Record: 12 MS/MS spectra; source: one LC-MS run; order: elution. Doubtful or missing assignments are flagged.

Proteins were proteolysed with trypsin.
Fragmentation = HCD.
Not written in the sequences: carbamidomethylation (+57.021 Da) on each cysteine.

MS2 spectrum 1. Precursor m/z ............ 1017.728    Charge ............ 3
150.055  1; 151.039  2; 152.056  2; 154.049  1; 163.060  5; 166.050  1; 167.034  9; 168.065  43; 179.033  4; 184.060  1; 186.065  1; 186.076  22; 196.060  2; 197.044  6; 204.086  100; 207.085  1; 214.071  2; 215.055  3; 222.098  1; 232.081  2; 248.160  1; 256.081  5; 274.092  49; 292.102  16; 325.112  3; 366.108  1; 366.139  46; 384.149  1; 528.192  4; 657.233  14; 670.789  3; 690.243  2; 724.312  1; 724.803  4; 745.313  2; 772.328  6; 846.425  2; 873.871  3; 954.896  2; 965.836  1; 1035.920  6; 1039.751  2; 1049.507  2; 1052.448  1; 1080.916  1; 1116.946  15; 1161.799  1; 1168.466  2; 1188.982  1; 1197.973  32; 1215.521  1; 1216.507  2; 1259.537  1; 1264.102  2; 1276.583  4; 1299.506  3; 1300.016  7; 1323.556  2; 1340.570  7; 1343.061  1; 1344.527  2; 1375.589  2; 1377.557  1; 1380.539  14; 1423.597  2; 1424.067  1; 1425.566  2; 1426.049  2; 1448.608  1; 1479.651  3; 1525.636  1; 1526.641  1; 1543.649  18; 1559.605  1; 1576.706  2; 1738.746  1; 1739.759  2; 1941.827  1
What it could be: unassigned

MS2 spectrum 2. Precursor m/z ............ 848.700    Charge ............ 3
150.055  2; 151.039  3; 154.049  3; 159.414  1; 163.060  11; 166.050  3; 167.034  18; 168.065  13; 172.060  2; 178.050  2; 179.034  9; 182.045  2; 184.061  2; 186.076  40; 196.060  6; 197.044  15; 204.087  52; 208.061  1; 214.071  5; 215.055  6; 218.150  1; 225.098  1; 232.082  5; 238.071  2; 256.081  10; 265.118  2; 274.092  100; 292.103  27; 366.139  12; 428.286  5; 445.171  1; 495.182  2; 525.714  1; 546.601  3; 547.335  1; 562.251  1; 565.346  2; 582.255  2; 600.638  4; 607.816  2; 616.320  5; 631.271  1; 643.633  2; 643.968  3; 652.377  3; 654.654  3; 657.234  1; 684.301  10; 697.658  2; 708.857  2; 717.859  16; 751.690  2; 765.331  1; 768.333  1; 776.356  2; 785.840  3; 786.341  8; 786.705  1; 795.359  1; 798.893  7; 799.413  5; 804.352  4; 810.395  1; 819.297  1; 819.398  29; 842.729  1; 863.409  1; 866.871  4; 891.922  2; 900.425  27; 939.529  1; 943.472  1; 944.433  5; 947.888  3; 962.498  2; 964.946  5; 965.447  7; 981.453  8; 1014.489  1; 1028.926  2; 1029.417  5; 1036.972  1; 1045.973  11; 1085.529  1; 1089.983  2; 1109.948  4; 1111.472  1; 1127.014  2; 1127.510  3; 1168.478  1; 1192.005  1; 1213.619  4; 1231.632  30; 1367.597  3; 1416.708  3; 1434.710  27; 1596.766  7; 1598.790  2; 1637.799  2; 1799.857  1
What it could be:
- EYSTVSHPIAK plus O-linked sugar of composition HexNAc2Hex2NeuAc2 (+1312.455 Da), site not determined (90%)
Labelled peaks:
NeuAc-H2O	274.092
HexNAc	204.087
HexNAc-H2O	186.076
Y0	1231.632
NeuAc	292.103
Y1	1434.710
Y1++	717.859
HexNAc-2H2O	168.065
HexHexNAc	366.139
b7-H2O	786.341
y4	428.286
Y0++	616.320
b7	804.352
y6	652.377
a7	776.356
a2	265.118
y5	565.346
b10	1085.529
y9	939.529
int. SH	225.098
y2	218.150
HexHexNAcNeuAc	657.234
b9	1014.489
b5-H2O	562.251

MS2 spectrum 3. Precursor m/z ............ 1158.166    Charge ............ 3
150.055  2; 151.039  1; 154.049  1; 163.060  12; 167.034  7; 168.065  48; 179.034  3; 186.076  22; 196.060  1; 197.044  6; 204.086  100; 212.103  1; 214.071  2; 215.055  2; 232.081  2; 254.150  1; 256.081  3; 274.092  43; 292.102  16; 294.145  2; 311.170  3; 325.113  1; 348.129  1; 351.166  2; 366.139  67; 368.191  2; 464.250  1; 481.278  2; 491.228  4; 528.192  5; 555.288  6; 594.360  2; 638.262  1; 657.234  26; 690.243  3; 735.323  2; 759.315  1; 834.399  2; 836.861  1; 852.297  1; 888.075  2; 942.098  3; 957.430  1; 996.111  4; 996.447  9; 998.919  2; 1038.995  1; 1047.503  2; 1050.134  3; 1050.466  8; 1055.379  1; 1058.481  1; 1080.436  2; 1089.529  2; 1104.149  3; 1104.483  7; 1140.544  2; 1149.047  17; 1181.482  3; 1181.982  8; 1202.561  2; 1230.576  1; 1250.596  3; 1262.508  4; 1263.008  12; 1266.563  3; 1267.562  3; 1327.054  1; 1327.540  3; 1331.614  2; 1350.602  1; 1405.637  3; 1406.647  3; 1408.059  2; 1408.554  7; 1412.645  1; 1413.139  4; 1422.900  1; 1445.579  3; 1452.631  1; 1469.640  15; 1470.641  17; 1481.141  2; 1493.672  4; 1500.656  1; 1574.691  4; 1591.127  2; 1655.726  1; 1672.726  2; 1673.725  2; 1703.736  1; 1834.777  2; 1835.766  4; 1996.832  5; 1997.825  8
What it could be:
- NPVGLIGAENATGETDPSHSK with an N-glycan of about 1378 Da, composition not settled (90%)
Labelled peaks:
HexNAc	204.086
HexHexNAc	366.139
HexNAc-2H2O	168.065
HexNAc-H2O	186.076
Y1++	1149.047
Y5+++ iso1	996.447
y5	555.288
Hex2HexNAc	528.192
Y4++ iso1	1413.139
Y5+++	996.111
Y5++	1493.672
Y2++	1250.596
b3	311.170
Y4+++	942.098
Y3+++	888.075
Y0++	1047.503
Y3++	1331.614
b5	481.278
b6	594.360
b4	368.191
b4-NH3	351.166
b3-NH3	294.145
y9	957.430
Y4++	1412.645
y10	1058.481
b5-NH3	464.250
int. PVG	254.150
b2	212.103
y15	1500.656

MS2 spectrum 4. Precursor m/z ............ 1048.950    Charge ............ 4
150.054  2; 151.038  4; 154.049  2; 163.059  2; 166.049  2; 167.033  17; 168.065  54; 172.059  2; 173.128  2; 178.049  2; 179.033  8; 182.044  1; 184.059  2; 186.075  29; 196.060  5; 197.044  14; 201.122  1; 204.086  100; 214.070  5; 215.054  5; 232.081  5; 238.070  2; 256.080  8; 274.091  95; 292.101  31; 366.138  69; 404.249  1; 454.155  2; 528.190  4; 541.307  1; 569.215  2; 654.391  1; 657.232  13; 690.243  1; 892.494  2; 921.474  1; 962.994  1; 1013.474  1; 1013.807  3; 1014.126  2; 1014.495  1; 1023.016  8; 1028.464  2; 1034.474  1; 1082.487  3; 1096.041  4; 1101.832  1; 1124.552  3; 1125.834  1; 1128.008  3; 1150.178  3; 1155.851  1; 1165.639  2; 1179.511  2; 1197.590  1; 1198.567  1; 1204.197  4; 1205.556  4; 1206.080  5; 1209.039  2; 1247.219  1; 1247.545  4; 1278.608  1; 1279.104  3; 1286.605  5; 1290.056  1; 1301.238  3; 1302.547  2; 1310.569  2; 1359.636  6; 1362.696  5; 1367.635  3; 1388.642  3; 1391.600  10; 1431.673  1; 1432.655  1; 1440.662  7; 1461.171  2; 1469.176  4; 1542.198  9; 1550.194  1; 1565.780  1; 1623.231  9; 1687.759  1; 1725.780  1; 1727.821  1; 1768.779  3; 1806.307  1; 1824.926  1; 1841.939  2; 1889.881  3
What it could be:
- TVAQN(+2350.83)YSSVTHLHSIGK (90%)
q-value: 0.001
Labelled peaks:
HexNAc	204.086
NeuAc-H2O	274.091
HexHexNAc	366.138
HexNAc-2H2O	168.065
NeuAc	292.101
HexNAc-H2O	186.075
HexHexNAcNeuAc	657.232
Y1++	1023.016
Y4++	1286.605
Y1+Fuc++	1096.041
Hex2HexNAc	528.190
Y5++	1367.635
Y2++	1124.552
Y0	1841.939
a2	173.128
y8	892.494
y4	404.249
Y0++	921.474
b2	201.122
Y2+Fuc++	1197.590
y5	541.307
b10-NH3	1034.474
y6	654.391

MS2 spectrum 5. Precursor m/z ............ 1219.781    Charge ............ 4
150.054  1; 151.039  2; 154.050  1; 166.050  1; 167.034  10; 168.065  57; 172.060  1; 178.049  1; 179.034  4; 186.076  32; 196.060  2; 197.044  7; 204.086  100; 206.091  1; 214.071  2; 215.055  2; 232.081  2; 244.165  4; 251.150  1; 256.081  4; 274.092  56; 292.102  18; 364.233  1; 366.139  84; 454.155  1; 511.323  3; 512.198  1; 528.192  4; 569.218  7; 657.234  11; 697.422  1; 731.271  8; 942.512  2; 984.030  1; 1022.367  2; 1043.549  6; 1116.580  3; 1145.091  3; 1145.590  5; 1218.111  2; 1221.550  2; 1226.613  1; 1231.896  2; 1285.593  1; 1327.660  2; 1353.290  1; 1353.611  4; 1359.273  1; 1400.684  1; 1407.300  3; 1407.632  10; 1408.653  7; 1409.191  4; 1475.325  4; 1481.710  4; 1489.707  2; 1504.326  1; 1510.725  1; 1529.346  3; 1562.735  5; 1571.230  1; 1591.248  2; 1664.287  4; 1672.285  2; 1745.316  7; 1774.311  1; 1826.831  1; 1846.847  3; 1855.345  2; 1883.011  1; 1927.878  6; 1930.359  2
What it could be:
- LHINHNN(+2993.08)LTESVGPLPK (90%)
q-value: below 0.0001
Labelled peaks:
HexNAc	204.086
HexHexNAc	366.139
HexNAc-2H2O	168.065
NeuAc-H2O	274.092
HexNAc-H2O	186.076
NeuAc	292.102
HexHexNAcNeuAc	657.234
Y1++	1043.549
Y2++ iso1	1145.590
Hex2HexNAc	528.192
y2	244.165
Y2++	1145.091
Y1+Fuc++	1116.580
y5	511.323
Y2+Fuc++	1218.111
b2	251.150
Y0	1883.011
y7	697.422
HexHexNAcFuc	512.198
b3	364.233

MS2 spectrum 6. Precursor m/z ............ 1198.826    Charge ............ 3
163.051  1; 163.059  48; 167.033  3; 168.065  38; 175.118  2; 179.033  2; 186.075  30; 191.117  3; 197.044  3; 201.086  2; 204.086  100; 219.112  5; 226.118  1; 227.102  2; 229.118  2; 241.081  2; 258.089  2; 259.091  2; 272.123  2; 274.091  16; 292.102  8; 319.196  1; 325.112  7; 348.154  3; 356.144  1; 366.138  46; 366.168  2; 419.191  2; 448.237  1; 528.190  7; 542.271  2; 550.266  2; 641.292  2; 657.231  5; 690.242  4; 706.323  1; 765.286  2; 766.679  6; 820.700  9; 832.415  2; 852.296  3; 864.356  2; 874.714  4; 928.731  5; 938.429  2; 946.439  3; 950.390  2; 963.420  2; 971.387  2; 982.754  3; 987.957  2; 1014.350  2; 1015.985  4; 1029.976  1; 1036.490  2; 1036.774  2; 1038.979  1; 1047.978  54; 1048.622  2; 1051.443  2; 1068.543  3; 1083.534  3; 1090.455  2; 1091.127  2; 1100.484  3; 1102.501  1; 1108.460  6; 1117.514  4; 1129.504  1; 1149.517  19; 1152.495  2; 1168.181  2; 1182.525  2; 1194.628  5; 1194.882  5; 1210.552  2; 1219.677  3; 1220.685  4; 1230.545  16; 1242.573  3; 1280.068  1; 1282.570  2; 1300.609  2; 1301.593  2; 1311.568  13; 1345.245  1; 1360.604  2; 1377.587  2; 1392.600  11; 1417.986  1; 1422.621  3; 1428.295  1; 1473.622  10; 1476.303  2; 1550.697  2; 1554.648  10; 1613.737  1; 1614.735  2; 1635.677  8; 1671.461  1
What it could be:
- FAEAACDVVHVM(+15.99)LNGSR with an N-glycan of about 1703 Da, composition not settled (90%)
Labelled peaks:
HexNAc	204.086
Y1++	1047.978
HexHexNAc	366.138
HexNAc-2H2O	168.065
HexNAc-H2O	186.075
Y2++	1149.517
Y3++	1230.545
Y4++	1311.568
Y5++	1392.600
Y3+++	820.700
Hex2HexNAc	528.190
Y2+++	766.679
Y5+++	928.731
b2	219.112
Y4+++	874.714
a2	191.117
b10	1100.484
Y0++	946.439
b3	348.154
b4	419.191
y1	175.118
b8	864.356
b7	765.286
int. AEA	272.123
b9	963.420
int. AE	201.086

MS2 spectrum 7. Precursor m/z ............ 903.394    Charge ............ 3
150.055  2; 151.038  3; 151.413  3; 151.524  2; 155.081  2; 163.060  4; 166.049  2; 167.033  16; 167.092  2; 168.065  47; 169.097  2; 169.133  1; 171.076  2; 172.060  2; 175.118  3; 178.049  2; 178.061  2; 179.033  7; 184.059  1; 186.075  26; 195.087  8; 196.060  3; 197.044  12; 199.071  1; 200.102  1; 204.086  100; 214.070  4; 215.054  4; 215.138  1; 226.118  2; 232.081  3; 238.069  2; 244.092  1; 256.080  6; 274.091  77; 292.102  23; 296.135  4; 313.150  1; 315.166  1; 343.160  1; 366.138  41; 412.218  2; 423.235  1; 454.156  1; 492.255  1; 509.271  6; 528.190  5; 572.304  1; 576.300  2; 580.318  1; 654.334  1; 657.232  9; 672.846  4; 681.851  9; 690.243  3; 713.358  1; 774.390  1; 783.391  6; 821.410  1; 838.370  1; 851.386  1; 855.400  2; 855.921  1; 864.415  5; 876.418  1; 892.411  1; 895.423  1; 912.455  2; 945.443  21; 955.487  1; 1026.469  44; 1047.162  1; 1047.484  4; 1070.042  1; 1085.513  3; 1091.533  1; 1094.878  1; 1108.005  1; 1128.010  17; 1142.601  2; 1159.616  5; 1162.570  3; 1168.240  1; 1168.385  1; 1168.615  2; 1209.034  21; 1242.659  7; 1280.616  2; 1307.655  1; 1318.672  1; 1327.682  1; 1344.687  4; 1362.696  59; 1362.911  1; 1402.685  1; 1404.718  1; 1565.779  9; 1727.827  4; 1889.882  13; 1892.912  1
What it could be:
- GHTLTLN(+1548.54)FTR (90%)
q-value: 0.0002
Labelled peaks:
HexNAc	204.086
NeuAc-H2O	274.091
Y1	1362.696
HexNAc-2H2O	168.065
Y5++	1026.469
HexHexNAc	366.138
HexNAc-H2O	186.075
NeuAc	292.102
Y4++	945.443
Y4	1889.882
Y1++	681.851
Y2	1565.779
HexHexNAcNeuAc	657.232
b2	195.087
Y2++	783.391
Hex2HexNAc	528.190
Y0	1159.616
Y3++	864.415
Y3	1727.827
b3	296.135
y1	175.118
a2	167.092
b5-H2O	492.255
Y0++	580.318
y3	423.235
int. TL	215.138

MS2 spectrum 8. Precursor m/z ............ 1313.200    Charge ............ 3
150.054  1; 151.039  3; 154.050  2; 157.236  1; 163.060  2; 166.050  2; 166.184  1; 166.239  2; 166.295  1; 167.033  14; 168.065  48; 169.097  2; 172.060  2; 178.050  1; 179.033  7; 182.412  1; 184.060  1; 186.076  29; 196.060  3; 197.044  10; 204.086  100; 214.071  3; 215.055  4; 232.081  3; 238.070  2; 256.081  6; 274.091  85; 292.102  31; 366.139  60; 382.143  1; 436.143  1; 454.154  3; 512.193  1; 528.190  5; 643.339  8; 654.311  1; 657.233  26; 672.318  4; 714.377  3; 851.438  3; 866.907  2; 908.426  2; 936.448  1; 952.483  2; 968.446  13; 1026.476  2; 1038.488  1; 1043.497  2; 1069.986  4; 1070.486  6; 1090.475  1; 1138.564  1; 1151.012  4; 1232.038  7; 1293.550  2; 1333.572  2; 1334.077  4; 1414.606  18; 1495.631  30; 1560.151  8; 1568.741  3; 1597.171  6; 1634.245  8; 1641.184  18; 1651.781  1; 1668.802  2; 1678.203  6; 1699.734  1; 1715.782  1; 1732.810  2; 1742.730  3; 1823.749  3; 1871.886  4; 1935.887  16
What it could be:
- SFM(+15.99)VNWTHAPGNVEK, glycosylated (about 2205 Da of glycan, composition uncertain) (90%)
Labelled peaks:
HexNAc	204.086
NeuAc-H2O	274.091
HexHexNAc	366.139
HexNAc-2H2O	168.065
NeuAc	292.102
HexNAc-H2O	186.076
HexHexNAcNeuAc	657.233
Y1	1935.887
Y1++	968.446
y6	643.339
Y4++	1232.038
Y2++ iso1	1070.486
Hex2HexNAc	528.190
Y3++	1151.012
Y2++	1069.986
y7	714.377
y8	851.438
Y0	1732.810
y9	952.483
int. AP	169.097
Y0++	866.907
b9-CH4SO	1026.476
b9	1090.475
y10	1138.564
b3	382.143

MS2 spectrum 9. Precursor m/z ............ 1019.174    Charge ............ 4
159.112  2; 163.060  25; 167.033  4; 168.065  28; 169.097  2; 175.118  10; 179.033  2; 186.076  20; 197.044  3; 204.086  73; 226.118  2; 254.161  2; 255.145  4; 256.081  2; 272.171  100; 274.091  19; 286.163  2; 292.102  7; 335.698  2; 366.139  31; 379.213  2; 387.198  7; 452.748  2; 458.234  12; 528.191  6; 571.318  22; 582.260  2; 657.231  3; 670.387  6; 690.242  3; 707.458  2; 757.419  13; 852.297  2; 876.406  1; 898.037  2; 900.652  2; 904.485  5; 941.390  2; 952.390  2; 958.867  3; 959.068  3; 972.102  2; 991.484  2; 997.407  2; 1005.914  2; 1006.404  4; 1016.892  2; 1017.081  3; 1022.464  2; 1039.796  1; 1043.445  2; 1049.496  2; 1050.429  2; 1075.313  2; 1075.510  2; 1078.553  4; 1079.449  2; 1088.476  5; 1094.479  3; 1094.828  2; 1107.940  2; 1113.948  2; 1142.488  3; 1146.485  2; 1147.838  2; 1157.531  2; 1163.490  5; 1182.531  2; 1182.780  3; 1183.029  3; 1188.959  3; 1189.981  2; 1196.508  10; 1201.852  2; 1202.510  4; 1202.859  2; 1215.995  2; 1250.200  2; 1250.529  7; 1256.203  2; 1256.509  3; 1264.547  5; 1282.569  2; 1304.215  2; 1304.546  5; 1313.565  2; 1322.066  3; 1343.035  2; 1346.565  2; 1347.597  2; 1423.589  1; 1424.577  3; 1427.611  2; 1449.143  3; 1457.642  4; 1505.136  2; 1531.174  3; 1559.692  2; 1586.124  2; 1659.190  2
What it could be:
- HNNDTQHIWESDSNEFSVIADPR carrying about 1362 Da of N-glycan of unsettled composition (90%)
Labelled peaks:
y2	272.171
HexNAc	204.086
HexHexNAc	366.139
HexNAc-2H2O	168.065
y5	571.318
HexNAc-H2O	186.076
y7	757.419
y4	458.234
y1	175.118
y3	387.198
y6	670.387
Hex2HexNAc	528.191
y8	904.485
Y2+Fuc+++	1088.476
Y1++	1457.642
y2-NH3	255.145
y2-H2O	254.161
y5++	286.163
y8++	452.748
Y1+++	972.102
y7++	379.213
y6++	335.698
Y5+++	1201.852
Y2+++	1039.796

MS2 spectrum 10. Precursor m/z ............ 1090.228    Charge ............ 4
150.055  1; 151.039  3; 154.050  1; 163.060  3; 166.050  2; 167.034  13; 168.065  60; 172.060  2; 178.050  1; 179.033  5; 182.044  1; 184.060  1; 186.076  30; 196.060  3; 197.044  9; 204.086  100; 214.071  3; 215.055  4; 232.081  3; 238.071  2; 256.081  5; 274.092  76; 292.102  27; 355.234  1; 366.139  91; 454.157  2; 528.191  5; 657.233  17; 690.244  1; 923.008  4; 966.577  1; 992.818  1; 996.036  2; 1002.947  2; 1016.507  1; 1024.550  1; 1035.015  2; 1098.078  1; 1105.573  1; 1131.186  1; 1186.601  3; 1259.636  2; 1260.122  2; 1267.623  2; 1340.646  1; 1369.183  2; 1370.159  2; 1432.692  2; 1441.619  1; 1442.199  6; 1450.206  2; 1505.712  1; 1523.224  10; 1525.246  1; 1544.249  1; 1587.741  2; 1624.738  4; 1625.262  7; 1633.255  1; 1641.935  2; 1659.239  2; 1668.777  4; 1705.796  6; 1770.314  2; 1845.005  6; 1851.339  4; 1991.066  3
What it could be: no reliable match

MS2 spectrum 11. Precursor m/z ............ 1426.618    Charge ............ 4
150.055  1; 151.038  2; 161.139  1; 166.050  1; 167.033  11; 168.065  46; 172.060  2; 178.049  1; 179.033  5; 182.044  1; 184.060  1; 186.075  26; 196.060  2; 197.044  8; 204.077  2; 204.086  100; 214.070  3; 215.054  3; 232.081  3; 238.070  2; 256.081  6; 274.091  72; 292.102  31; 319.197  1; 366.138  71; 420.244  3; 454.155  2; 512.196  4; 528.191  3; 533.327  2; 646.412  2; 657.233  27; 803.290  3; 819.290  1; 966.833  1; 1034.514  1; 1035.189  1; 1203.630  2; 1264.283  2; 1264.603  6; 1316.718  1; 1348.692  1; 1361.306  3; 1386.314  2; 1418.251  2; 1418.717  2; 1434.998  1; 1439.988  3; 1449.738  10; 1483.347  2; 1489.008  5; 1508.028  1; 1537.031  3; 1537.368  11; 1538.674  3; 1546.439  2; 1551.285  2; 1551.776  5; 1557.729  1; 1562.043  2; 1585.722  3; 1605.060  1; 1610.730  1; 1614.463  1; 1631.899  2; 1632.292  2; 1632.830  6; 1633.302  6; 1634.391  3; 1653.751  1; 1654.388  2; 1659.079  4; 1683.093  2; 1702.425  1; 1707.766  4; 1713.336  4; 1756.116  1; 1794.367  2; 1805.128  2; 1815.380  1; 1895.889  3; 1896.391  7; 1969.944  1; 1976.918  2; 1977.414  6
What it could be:
- M(+15.99)VSHHN(+3007.06)LTTGATLINEQWLLTTAK picked at isotope +1 (90%)
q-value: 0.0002
Labelled peaks:
HexNAc	204.086
NeuAc-H2O	274.091
HexHexNAc	366.138
HexNAc-2H2O	168.065
NeuAc	292.102
HexHexNAcNeuAc	657.233
HexNAc-H2O	186.075
Y1++	1449.738
Y2++ iso1	1551.776
Y4++	1713.336
HexHexNAcFuc	512.196
Hex2HexNAc	528.191
y4	420.244
y6	646.412
Y3++	1632.292
y5	533.327
y10	1203.630
Y2++	1551.285
y11	1316.718
y3	319.197
Y2+++	1034.514
Y1+++	966.833

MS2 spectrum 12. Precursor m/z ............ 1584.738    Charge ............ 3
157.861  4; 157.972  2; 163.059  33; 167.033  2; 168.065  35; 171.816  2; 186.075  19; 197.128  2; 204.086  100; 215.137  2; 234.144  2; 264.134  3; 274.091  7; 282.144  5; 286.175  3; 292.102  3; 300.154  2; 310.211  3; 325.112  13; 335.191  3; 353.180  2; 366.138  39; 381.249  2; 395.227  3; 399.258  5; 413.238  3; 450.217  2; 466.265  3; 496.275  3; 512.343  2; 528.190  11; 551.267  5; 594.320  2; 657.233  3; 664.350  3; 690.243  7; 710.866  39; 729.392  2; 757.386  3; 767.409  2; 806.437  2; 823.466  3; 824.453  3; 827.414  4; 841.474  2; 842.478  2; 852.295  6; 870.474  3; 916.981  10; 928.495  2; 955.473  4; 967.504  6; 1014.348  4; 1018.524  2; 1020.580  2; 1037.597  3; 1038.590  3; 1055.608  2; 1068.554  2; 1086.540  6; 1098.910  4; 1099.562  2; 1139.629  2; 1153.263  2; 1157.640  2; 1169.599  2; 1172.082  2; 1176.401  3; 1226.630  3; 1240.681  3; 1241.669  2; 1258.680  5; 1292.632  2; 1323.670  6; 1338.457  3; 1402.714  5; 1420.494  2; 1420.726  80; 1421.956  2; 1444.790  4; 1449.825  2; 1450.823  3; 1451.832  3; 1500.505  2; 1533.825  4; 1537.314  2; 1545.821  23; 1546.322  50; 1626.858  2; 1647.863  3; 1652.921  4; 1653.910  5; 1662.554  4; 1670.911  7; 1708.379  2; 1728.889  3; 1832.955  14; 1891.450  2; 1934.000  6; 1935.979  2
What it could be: not identified